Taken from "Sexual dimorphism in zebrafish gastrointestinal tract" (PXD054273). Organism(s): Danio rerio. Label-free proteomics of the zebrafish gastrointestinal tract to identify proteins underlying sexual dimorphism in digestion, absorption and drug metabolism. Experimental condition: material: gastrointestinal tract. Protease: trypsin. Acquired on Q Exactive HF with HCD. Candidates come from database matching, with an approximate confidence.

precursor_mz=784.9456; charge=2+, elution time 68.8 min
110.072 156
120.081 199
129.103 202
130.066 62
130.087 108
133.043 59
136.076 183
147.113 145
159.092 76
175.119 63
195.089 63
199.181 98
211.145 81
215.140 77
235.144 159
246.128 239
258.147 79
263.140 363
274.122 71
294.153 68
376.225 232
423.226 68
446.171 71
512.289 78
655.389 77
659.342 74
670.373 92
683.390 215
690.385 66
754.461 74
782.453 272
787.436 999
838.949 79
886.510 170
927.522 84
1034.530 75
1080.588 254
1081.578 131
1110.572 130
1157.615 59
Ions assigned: 147.113 (y1), 423.226 (y3), 690.385 (y6), 787.436 (y7), 886.510 (y8), 512.289 (y9^2), 1080.588 (y10), 263.140 (b2), 376.225 (b3), 683.390 (b6), 782.453 (b7), 129.103 (y1-H2O), 130.087 (y1-NH3), 258.147 (y2-H2O), 235.144 (a2), 754.461 (a7), 195.089 (internal GH), 110.072 (imm. H), 120.081 (imm. F), 136.076 (imm. Y)
Top candidate: VYLIGHVPPGLFEK (confidence 99%)
Modifications: none
Elemental formula: C77H117N17O18
Theoretical neutral mass: 1567.8762 Da
Explained intensity: 70%
Protein's organism: Danio rerio
Neutral mass: 1567.877 Da